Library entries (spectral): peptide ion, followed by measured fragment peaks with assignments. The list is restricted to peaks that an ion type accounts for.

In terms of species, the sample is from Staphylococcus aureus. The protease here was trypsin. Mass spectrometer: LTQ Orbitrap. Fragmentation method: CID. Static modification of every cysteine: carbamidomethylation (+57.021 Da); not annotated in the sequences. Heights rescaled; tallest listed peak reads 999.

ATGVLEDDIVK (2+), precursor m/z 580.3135
212.103/46 "b3-H2O"
301.187/169 "a4"
329.182/179 "b4"
424.256/71 "b5-H2O"
442.267/118 "b5"
494.272/55 "y9++"
544.796/70 "y10++"
571.309/601 "b6"
589.320/72 "y5"
718.361/335 "y6"
831.446/999 "y7"
987.535/311 "y9"
1013.506/81 "b10"
Assignment confidence: 0.99

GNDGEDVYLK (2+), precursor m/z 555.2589
172.072/65 "b2"
242.186/21 "y2-H2O"
260.197/128 "y2"
269.088/36 "b3-H2O"
270.072/57 "b3-NH3"
284.089/12 "internal-DGE-H2O"
287.099/141 "b3"
302.098/13 "internal-DGE"
326.110/17 "b4-H2O"
327.094/47 "b4-NH3"
344.121/28 "b4"
423.261/587 "y3"
455.153/80 "b5-H2O"
456.136/98 "b5-NH3"
469.727/61 "y8++"
473.163/133 "b5"
522.329/180 "y4"
526.750/60 "y9++"
546.254/999 "parent-H2O++"
570.180/21 "b6-H2O"
571.164/33 "b6-NH3"
588.190/66 "b6"
637.356/639 "y5"
669.249/56 "b7-H2O"
670.232/241 "b7-NH3"
687.258/191 "b7"
766.399/204 "y6"
823.420/674 "y7"
832.311/31 "b8-H2O"
833.297/134 "b8-NH3"
850.321/69 "b8"
920.440/24 "y8-H2O"
938.447/823 "y8"
945.396/52 "b9-H2O"
946.380/339 "b9-NH3"
963.406/253 "b9"
Assignment confidence: 0.99

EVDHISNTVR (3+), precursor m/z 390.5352
175.119/237 "y1"
245.143/205 "y4++"
274.187/408 "y2"
332.159/999 "b6-H2O++"
375.235/542 "y3"
384.857/837 "parent-NH3+++"
439.704/740 "b8-H2O++"
471.244/212 "y8++"
489.278/710 "y4"
576.278/332 "b5-H2O"
Assignment confidence: 0.99

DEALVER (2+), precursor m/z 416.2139
175.119/32 "y1"
217.082/189 "a2"
245.077/638 "b2"
298.103/39 "b3-H2O"
304.162/176 "y2"
316.114/451 "b3"
401.205/27 "a4"
403.230/657 "y3"
429.199/300 "b4"
510.259/23 "b5-H2O"
516.315/390 "y4"
528.268/105 "b5"
587.352/999 "y5"
657.312/37 "b6"
Assignment confidence: 0.99